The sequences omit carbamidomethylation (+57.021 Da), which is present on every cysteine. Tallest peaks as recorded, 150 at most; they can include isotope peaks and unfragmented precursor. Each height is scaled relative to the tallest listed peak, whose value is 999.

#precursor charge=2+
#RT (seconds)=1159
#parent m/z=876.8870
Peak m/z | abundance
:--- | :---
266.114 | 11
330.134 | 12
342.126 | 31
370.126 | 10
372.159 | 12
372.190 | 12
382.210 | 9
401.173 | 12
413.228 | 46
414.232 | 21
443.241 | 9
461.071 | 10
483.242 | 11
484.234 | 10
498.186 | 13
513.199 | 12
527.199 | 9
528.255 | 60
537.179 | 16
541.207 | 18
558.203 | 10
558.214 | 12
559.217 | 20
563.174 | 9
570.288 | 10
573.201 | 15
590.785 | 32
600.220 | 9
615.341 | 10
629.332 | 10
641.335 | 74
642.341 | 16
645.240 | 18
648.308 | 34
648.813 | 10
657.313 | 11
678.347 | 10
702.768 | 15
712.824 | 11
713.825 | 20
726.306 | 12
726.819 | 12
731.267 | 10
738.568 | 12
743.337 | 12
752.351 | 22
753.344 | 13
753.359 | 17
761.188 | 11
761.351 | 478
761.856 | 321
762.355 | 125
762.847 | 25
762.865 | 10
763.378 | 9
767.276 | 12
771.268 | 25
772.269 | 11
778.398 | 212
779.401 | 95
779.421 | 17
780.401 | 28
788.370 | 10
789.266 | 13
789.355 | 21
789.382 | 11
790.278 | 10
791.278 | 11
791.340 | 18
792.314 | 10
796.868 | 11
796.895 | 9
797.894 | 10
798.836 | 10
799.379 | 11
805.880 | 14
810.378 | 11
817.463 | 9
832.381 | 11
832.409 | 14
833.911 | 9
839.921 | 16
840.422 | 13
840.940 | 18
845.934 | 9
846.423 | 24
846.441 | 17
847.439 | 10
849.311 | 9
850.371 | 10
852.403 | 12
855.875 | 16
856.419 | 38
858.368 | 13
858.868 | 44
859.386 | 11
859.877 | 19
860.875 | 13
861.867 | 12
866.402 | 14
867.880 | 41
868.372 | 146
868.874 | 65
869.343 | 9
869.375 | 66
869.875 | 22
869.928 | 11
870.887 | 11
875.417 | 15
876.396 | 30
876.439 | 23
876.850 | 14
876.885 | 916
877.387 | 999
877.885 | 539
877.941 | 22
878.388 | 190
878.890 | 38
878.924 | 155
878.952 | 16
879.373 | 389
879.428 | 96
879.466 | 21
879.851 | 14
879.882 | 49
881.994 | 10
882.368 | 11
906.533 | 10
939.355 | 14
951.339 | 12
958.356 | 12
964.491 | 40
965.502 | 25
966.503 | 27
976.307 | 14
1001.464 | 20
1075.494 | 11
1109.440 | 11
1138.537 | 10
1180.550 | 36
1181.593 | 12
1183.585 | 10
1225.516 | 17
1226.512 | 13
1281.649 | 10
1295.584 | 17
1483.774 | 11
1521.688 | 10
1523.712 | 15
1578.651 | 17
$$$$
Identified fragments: y3 (413.228) | y4 (528.255) | y5 (641.335) | y6 (778.398) | y8 (964.491) | y10 (1180.550) | y10(2+) (590.785) | y11 (1295.584) | y11(2+) (648.308) | y12(2+) (712.824) | y13 (1521.688) | y13(2+) (761.351) | y14(2+) (796.868) | b5 (573.201) | b7 (789.266) | b11 (1225.516) | b14 (1578.651) | y13-H2O(2+) (752.351) | y14-NH3(2+) (788.370) | b7-H2O (771.268) | parent-H2O(2+) (867.880) | parent-NH3(2+) (868.372) | parent(2+) (876.885) | internal-PEDSE (558.203) | internal-PEDSES (645.240) | y3 isotope (414.232) | y5 isotope (642.341) | y11(2+) isotope (648.813) | y13(2+) isotope (761.856) | y13(2+) 2nd isotope (762.355) | b7-H2O isotope (772.269) | y6 isotope (779.401) | y6 2nd isotope (780.401) | parent-NH3(2+) isotope (868.874) | parent-NH3(2+) 2nd isotope (869.375) | parent-NH3(2+) 3rd isotope (869.875) | parent(2+) isotope (877.387) | parent(2+) 2nd isotope (877.885) | parent(2+) 3rd isotope (878.388) | y8 isotope (965.502) | y8 2nd isotope (966.503) | b11 isotope (1226.512)
Best candidate: CAPEDSESVHIDTHR
Assignment confidence: 99%
Chemical formula: C70H109N23O28S
Matched intensity: 70%
Bond coverage: 11 of 14
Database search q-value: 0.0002

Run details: Organism(s): Adineta vaga. The sample: material: whole animal soluble protein extract. The peptides come from proteins digested with trypsin. These spectra were measured on timsTOF Pro.